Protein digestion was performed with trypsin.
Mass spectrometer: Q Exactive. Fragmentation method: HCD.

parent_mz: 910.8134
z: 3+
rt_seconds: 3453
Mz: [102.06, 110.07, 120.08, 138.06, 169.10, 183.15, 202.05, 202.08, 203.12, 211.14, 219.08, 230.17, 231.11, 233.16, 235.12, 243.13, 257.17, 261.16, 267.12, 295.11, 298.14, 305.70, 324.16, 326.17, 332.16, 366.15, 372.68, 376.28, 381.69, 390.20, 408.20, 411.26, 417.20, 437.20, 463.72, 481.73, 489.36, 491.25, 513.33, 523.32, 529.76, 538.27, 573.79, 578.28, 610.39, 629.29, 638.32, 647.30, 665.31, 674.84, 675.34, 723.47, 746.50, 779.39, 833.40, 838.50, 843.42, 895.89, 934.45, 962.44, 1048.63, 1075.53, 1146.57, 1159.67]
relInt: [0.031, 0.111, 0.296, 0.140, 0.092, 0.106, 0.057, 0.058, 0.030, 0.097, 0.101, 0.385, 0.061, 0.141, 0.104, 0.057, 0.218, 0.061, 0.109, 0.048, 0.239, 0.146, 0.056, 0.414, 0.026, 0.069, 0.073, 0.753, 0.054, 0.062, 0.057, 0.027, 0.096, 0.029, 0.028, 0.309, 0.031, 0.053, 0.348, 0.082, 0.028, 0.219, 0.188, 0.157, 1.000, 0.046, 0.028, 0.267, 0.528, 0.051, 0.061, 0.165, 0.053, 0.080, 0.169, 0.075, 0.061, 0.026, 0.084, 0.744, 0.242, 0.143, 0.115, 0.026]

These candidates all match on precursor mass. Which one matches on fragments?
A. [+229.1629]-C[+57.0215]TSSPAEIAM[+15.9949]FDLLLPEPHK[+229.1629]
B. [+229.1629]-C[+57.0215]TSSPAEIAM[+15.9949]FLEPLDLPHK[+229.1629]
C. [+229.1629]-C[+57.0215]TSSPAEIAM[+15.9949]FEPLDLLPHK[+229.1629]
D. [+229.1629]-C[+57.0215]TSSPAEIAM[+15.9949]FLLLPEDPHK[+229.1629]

The answer is B. Compare the matched b and y ions: 13 for A, 16 for B, 14 for C and 13 for D.

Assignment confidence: 0.99
Matched peaks:
102.06,imm(E)
110.07,imm(H)
120.08,imm(F)
169.10,int(PA)
183.15,int(PL-CO)
211.14,int(PL)
219.08,int(AM[+15.9949])
230.17,tag ion
233.16,int(FL-CO)
235.12,int(PH)
243.13,int(EI)
257.17,y2++
261.16,int(FL)
267.12,int(M[+15.9949]F-CO)
295.11,int(M[+15.9949]F)
298.14,int(PAE)
305.70,y3++
326.17,int(PLD)
332.16,int(IAM[+15.9949])
366.15,int(AM[+15.9949]F)
376.28,y1
390.20,b1
408.20,int(M[+15.9949]FL)
491.25,b2
513.33,y2
578.28,b3
610.39,y3
647.30,b4-H2O
665.31,b4
723.47,y4
833.40,b6
838.50,y5
934.45,a7
962.44,b7
1048.63,y7
1075.53,b8
1146.57,b9
1159.67,y8-H2O